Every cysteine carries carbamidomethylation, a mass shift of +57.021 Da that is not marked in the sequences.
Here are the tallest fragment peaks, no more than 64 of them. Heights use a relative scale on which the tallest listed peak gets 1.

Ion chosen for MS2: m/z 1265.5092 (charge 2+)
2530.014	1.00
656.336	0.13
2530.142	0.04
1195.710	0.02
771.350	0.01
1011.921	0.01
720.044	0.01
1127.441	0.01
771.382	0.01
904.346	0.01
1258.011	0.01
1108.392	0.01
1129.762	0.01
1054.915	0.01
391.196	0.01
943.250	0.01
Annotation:
391.196 y3
656.336 y6
771.350 y7
904.346 b8-H2O
1108.392 b10
2530.014 precursor
Shortlist:
- NYAGEEEEEGSGSSEGFDPPATDR - weak

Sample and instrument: Sample: Homo sapiens. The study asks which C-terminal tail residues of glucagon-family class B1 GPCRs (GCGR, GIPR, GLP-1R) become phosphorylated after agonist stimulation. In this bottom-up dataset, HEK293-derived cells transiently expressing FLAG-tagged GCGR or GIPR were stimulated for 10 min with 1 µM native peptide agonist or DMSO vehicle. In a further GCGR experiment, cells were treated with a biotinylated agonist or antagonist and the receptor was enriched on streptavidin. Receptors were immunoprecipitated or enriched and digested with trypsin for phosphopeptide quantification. Experimental condition: strain: FreeStyle 293-F; material: cells; treatment: GIP (1-42); dose: 1 µM; time: 10 min. Proteins were cut into peptides with trypsin.